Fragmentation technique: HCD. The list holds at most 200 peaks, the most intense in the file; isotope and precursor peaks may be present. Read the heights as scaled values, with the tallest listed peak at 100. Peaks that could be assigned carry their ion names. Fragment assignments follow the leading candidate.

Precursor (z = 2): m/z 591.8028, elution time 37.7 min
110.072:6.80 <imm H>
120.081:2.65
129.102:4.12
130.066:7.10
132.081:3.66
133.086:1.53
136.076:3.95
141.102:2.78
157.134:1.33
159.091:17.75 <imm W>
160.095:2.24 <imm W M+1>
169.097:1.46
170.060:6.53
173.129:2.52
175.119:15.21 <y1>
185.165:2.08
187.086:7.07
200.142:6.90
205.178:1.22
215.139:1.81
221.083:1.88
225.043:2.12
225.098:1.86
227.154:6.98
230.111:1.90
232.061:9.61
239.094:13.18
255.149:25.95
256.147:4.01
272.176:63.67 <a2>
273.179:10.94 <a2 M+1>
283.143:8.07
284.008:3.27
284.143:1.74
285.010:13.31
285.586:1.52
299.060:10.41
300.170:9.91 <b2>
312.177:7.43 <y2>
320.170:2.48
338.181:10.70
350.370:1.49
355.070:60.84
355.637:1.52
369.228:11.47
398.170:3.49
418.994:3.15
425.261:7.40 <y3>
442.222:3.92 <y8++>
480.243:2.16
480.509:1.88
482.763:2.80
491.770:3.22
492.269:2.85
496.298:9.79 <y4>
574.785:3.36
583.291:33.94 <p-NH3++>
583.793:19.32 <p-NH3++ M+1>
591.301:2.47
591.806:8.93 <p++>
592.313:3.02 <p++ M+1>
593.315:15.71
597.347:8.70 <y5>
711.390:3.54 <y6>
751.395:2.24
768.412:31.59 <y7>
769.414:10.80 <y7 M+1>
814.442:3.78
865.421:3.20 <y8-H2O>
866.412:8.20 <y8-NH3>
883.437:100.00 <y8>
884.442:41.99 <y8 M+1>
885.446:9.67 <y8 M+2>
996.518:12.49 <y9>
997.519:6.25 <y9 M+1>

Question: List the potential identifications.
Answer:
1. WIDGNTALHR [almost certain]

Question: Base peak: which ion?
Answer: For m/z 883.437, the assignment is y8: the last 8 residues (DGNTALHR), charge 1+.